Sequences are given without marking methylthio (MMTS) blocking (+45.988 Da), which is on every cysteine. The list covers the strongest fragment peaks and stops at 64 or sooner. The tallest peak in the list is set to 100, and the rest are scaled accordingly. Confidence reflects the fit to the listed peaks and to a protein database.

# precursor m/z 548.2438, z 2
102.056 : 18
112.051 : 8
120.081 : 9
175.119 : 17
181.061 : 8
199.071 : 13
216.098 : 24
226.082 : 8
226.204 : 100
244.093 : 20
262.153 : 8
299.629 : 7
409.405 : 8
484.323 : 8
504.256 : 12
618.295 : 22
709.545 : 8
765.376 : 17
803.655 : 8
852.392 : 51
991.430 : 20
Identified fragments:
m/z 175.119: y1
m/z 262.153: y2
m/z 504.256: y4
m/z 618.295: y5
m/z 765.376: y6
m/z 852.392: y7
m/z 244.093: b2
m/z 226.082: b2-H2O
m/z 216.098: a2
m/z 102.056: imm(E)
m/z 120.081: imm(F)
Suggested sequence: NESFNNQSR
Confidence in the match: 0.99
Other candidates: none found
Cleavages seen: 6 of 8 | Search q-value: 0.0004 | Protein match: E3 ubiquitin-protein ligase RNF10 (RNF10, Q8N5U6) | Protein positions: 74-82 | Organism: Homo sapiens

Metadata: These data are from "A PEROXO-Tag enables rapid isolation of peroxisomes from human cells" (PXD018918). The sample analysed here came from Homo sapiens. Sample conditions: strain: HEK293T; material: whole-cell lysate; extract: none (whole-cell digest); pool: Control-PEROXO and HA-PEROXO cells combined, high pH fractionated. Proteins were subjected to digestion with trypsin. Note that the instrument was Q Exactive HF-X.